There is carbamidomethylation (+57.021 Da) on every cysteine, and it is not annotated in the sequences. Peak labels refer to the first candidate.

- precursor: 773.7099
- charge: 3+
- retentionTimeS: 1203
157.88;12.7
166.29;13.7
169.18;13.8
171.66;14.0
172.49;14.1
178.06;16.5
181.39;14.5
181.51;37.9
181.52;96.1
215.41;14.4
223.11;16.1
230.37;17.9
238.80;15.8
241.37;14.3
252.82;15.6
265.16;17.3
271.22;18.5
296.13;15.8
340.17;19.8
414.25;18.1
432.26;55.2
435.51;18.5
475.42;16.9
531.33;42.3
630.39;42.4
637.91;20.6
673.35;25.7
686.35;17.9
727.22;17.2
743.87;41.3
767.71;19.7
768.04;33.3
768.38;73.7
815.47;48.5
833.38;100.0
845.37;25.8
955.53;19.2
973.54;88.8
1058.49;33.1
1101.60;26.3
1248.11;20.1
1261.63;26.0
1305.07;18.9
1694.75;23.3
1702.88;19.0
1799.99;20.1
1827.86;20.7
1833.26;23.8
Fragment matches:
432.26 → y4
531.33 → y5 +V
630.39 → y6 +V
815.47 → y8 +GQ
973.54 → y10 +GT
1101.60 → y11 +Q
1261.63 → y12 +C
743.87 → y14^2+ +PQ
673.35 → b7
833.38 → b8 +C
1058.49 → b10 +PQ
845.37 → b16^2+
414.25 → y4-H2O
955.53 → y10-H2O
686.35 → y13-H2O^2+
767.71 → precursor-H2O^3+
768.04 → precursor-NH3^3+
768.38 → precursor-NH3^3+ isotope
Possible identities:
1) KGTTPSTCPQCQGTGQVVSAVR: strong
PTMs: only the fixed ones
Molecular formula: C93H159N31O34S2
Precursor error: -1.2 ppm
Bonds covered: 9 of 21
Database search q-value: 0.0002
Protein: Chloroplast DnaJ-like protein 1 (CDJ1, Q66YD3)
Taxon: Chlamydomonas reinhardtii
Neutral mass: 2318.108 Da

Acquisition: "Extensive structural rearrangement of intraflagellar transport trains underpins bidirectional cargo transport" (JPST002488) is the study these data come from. Material from Chlamydomonas reinhardtii was analysed. Conditions of this sample: strain: CC-4422 (dhc1b-3, mt+); genotype: dhc1b-3 temperature-sensitive dynein-2 heavy chain mutant; material: cilia; treatment: 34 °C for 10 hours, in situ DSSO cross-linking; medium: Tris-acetate-phosphate (TAP); extract: DSSO cross-linked peptides, size exclusion chromatography fraction; fraction: SEC C4. The sample was digested using trypsin. The peptides were measured on Orbitrap Eclipse.